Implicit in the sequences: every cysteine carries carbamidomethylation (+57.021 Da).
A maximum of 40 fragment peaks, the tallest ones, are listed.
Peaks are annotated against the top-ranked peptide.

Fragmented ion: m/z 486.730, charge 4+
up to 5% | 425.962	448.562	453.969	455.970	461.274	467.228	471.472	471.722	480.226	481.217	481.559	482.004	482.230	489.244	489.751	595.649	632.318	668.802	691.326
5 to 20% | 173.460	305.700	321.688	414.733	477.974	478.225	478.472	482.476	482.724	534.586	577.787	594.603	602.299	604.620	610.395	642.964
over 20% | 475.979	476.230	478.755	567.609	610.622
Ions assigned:
461.274,y4
480.226,b4
482.230,precursor-H2O++++
482.476,precursor-NH3++++
482.724,precursor-NH3++++ isotope
489.244,y9++
534.586,y14+++
567.609,y15+++
610.622,y16+++
668.802,y12++
691.326,y6
Proposed peptide: [Carbamyl]-AEVHKDEDSAKDDNTVK - likely; alternatively AEVHK[Carbamyl]DEDSAKDDNTVK - long shot
The site of the modification is ambiguous.
Observed mass: 1942.891 Da

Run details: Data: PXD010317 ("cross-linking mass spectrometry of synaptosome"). The sample was sourced from Mus musculus. Recorded for this sample: run type: fraction series; strain: C57BL/6; material: cerebellum; extract: synaptosome fraction; treatment: DSSO cross-linking; fraction: SCX fraction 17. The digesting enzyme was trypsin. Fragmentation was carried out by CID, with LTQ Orbitrap Elite as the instrument.